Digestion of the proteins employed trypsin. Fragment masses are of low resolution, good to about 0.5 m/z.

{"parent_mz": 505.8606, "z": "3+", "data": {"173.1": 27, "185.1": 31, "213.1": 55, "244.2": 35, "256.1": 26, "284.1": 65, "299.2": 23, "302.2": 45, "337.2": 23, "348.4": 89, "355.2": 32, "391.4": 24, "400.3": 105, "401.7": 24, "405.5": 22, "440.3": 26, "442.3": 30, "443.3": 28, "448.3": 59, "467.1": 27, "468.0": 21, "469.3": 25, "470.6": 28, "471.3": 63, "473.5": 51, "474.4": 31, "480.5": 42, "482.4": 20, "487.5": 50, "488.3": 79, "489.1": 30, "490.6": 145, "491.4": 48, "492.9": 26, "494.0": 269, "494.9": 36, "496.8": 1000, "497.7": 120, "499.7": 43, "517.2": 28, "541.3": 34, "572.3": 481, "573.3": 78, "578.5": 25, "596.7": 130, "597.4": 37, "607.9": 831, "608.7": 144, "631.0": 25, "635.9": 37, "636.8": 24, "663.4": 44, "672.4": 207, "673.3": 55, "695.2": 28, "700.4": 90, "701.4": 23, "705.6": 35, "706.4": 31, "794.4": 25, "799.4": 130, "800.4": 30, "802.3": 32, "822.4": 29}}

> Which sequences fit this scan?
DGEAYC(cam)EEDYHK - 99%

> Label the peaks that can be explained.
y7++ = 490.6, y8++ = 572.3, y9++ = 607.9, y10++ = 672.4, b2 = 173.1, b3 = 302.2, b6++ = 348.4

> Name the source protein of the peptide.
Paxillin (CGI_10022346, K1QUU3), residues 358 to 369; number of other genes with the same peptide: 4.

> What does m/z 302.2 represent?
m/z 302.2 is due to b3, that is, the first 3 residues (DGE), charge 1+.

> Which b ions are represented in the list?
b2, b3 and b6.

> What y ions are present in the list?
y7, y8, y9 and y10.